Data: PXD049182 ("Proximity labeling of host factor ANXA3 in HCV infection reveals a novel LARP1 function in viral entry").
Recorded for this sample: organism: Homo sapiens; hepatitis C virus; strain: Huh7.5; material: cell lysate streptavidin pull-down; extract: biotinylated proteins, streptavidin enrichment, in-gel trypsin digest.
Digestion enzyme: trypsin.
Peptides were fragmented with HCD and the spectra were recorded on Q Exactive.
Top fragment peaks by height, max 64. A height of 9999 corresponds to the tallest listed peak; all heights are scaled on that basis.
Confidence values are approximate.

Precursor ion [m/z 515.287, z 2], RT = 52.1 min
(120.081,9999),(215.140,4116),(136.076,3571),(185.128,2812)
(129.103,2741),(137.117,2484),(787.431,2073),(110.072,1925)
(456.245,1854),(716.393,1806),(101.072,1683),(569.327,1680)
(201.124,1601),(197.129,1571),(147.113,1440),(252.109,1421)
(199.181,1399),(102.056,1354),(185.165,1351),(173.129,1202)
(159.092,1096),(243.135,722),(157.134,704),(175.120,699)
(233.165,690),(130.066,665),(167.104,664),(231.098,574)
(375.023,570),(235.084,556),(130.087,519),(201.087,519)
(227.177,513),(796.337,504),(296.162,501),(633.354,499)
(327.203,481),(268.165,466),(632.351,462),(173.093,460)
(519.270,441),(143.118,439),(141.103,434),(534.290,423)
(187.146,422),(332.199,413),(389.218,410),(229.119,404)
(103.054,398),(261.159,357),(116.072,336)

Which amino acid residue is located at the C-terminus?
R, that is, arginine.

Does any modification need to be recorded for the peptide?
Yes. The peptide carries the following: a heavy SILAC label on R9.

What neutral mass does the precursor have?
1028.559 Da, i.e. (m/z − 1.00728) × 2.

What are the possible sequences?
1. ELAFLEAAR[+10.0083]	99%

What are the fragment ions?
a1 = 102.056; Imm-F = 120.081; internal EA-CO = 173.093; y1 = 185.128; internal EA = 201.087; a2 = 215.140; internal FL-CO = 233.165; b2 = 243.135; internal FL = 261.159; b3-H2O = 296.162; y3 = 327.203; internal LAF = 332.199; y4 = 456.245; y5 = 569.327; y6 = 716.393; y7 = 787.431